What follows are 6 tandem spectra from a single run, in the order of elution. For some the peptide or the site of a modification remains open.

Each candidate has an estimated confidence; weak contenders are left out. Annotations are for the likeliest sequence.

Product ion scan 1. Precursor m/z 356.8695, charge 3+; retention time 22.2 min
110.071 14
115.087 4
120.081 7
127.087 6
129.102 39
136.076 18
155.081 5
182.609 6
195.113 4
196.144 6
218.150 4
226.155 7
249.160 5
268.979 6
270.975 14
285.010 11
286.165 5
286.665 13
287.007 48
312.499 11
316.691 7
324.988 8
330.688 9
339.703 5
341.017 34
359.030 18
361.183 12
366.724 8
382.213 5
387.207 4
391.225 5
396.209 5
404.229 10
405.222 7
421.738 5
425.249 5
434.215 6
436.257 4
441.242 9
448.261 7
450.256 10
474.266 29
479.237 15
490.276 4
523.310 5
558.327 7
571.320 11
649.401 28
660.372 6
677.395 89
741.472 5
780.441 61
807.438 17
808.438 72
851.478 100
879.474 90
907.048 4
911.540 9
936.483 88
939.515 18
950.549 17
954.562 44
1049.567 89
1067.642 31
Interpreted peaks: no ion series assigned
Candidate peptides: no confident match

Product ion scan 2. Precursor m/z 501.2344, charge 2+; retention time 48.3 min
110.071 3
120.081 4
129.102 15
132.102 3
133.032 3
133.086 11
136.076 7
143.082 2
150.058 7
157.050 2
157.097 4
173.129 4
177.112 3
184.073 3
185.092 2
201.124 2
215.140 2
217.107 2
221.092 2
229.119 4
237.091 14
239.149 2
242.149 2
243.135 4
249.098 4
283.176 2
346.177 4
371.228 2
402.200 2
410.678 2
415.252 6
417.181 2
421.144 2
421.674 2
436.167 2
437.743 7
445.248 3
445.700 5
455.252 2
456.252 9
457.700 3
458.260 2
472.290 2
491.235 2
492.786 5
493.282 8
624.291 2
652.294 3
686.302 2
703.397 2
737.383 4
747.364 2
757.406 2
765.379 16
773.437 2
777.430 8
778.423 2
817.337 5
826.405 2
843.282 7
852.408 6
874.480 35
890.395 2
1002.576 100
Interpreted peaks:
  765.379 b7
  237.091 y2
  136.076 Y immonium
  150.058 y1
  852.408 b8
  737.383 a7
  652.294 b6
  747.364 b7-H2O
Candidate peptides: {"KSYESGISM": "70%"}

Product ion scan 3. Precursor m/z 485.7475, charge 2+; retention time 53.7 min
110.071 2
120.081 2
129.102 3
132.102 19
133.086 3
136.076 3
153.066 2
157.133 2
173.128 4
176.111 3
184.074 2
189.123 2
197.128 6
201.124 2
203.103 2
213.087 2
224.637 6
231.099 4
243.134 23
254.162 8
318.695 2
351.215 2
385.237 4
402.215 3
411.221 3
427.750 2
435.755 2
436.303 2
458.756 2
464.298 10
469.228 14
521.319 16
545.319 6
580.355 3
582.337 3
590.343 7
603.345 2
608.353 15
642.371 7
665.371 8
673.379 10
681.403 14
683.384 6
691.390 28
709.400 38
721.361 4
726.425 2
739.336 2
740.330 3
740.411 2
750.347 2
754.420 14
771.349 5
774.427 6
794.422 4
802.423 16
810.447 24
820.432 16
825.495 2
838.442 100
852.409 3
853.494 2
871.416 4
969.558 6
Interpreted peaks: no ion series assigned
Candidate peptides: not identified

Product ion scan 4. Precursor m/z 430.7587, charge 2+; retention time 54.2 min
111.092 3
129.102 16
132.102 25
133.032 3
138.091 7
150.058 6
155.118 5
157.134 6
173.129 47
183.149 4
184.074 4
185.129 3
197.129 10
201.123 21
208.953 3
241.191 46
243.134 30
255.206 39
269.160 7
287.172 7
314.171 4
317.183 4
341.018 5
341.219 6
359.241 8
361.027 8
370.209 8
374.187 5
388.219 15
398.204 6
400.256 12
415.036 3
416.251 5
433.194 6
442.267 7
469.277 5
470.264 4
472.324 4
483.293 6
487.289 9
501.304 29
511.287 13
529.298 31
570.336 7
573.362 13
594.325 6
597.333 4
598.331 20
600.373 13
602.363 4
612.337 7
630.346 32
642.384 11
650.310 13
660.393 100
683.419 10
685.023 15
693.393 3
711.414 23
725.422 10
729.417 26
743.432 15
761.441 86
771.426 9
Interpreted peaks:
  660.393 y6
  761.441 y7
  173.129 a2
  243.134 y2-H2O
  729.417 b7
  132.102 y1
  201.123 b2
  388.219 internal TSKA
  743.432 y7-H2O
  600.373 b6
  573.362 y5
  400.256 internal SKAL
  642.384 y6-H2O
  487.289 b5
  287.172 internal SKA
  442.267 internal KALE
  269.160 internal SKA-H2O
  157.134 internal AL-CO
  469.277 b5-H2O
  416.251 b4
  317.183 internal TSK
  470.264 b5-NH3
  314.171 internal ALE
  185.129 internal AL
Candidate peptides: {"VTSKALEL": "99%"}
Matched intensity: 52% | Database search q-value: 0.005 | Order taken from the database: none

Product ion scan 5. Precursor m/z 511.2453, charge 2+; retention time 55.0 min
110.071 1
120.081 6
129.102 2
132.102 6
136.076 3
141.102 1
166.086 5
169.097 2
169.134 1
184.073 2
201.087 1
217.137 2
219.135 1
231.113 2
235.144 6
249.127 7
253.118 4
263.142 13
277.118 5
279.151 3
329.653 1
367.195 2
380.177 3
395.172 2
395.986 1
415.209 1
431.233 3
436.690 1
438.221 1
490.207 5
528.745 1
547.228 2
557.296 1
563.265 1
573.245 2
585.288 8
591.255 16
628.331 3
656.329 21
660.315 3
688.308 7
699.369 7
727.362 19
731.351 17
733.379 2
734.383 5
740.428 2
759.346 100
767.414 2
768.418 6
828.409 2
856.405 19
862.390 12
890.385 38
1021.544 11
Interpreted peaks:
  759.346 b7
  890.385 b8
  731.351 a7
  591.255 b5
  263.142 y2
  862.390 a8
  688.308 b6
  132.102 y1
  490.207 b4
  431.233 y4
  380.177 b7++
  660.315 a6
  573.245 b5-H2O
  169.097 internal PA
  436.690 b8-H2O++
  141.102 internal PA-CO
Candidate peptides: {"MRSDTPAML": "95%"}
Matched intensity: 57% | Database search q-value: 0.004 | Order taken from the database: M1-D4

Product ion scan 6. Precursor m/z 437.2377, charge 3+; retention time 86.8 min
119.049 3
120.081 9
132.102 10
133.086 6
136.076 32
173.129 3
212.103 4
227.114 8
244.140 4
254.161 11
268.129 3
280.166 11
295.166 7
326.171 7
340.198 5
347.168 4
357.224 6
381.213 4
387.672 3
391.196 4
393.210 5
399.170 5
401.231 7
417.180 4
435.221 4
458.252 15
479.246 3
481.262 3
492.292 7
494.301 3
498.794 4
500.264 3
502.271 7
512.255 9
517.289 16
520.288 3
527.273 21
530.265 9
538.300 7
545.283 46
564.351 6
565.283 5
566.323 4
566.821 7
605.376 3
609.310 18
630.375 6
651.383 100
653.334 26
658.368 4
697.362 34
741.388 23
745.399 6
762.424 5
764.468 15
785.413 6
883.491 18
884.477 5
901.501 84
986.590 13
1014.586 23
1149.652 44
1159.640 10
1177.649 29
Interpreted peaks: no ion series assigned
Candidate peptides: unidentified
Some peaks fit a peptide that may have been co-isolated: RPFGSISRIYL, charge 3, m/z 436.92; its peaks: y1 132.102, b2 254.161, y2 295.166, b3 401.231, b4 458.252, b5 545.283, y4 564.351, y5 651.383, b6 658.368, b7 745.399, y6 764.468, b8 901.501, b9 1014.586, b10 1177.649

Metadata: Sampled organism(s): Homo sapiens. Sample details: material: primary tumor tissue (colon); clinical group: colorectal adenocarcinoma; extract: HLA class I peptides (W6/32 immunoprecipitation). A protease was not used on the sample before the peptides were measured. MS used: Orbitrap Ascend.